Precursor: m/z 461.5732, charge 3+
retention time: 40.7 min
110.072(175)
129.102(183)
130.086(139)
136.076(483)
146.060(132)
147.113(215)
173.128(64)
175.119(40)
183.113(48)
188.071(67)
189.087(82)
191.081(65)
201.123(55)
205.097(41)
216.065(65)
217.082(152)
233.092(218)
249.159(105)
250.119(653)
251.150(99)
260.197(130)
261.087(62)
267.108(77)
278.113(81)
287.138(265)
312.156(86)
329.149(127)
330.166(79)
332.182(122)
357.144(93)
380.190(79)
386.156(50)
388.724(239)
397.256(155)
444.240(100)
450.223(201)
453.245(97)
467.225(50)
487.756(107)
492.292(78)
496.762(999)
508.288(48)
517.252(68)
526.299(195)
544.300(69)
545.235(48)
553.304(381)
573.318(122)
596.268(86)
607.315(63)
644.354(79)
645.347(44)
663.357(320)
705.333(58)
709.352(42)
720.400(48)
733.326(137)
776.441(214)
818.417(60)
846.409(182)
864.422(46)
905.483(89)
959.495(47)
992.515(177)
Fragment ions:
147.113  y1 +K
260.197  y2 +L
397.256  y3 +H
526.299  y4 +E
663.357  y5 +H
332.182  y5^2
776.441  y6 +L
388.724  y6^2
905.483  y7 +E
453.245  y7^2
992.515  y8 +S
496.762  y8^2
553.304  y9^2 +L
278.113  b2 +NY
129.102  y1-H2O
130.086  y1-NH3
508.288  y4-H2O
645.347  y5-H2O
444.240  y7-H2O^2
487.756  y8-H2O^2
544.300  y9-H2O^2
261.087  b2-NH3
250.119  a2
173.128  LS-CO internal
183.113  LS-H2O internal
189.087  SE-CO internal
201.123  LS internal
217.082  SE internal
251.150  LH internal
267.108  HE internal
312.156  LSE-H2O internal
330.166  LSE internal
380.190  ELH internal
467.225  SELH internal
517.252  LHEH internal
110.072  immonium H
136.076  immonium Y
Interpretation: NYLSELHEHLK (99%)
Molecular formula: C62H95N17O19 | Protein's organism: Homo sapiens | Order not fixed by the main ion series: N1-Y2

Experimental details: The sample was sourced from Homo sapiens. The technique used to fragment the peptides was HCD.